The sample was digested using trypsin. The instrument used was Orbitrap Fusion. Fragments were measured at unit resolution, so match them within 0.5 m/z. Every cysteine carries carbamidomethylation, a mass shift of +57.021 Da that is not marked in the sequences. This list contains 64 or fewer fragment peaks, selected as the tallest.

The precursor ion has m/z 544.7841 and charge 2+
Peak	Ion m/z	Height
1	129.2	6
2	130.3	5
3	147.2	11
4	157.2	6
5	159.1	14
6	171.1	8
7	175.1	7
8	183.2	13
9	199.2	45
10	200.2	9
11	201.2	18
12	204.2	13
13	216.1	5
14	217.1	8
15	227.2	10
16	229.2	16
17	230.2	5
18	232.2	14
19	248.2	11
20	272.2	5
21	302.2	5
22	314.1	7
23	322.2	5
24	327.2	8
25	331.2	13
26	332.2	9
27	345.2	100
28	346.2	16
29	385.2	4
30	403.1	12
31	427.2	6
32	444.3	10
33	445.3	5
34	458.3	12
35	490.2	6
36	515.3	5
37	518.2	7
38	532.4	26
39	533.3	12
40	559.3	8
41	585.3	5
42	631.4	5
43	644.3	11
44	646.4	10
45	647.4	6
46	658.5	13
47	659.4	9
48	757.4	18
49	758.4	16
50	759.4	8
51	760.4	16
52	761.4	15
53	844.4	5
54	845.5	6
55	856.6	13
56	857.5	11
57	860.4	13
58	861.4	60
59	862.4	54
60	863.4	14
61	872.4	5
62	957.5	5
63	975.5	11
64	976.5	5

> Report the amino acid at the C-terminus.
That is lysine (K).

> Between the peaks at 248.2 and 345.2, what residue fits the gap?
Delta = 97.0; match: proline (P) (residue mass 97.1).

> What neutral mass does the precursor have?
Neutral mass: 1087.554 Da; formula: (m/z − 1.00728) × 2.

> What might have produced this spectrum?
LDTDWIPTK - firm, 99%

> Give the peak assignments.
y1-H2O 129.2; y1 147.2; immonium W 159.1; a2 201.2; b2 229.2; y2 248.2; a3 302.2; y3-H2O 327.2; y3 345.2; b4-H2O 427.2; y4 458.3; b5 631.4; y5 644.3; y7 860.4; y8-H2O 957.5; y8 975.5; y8 iso1 976.5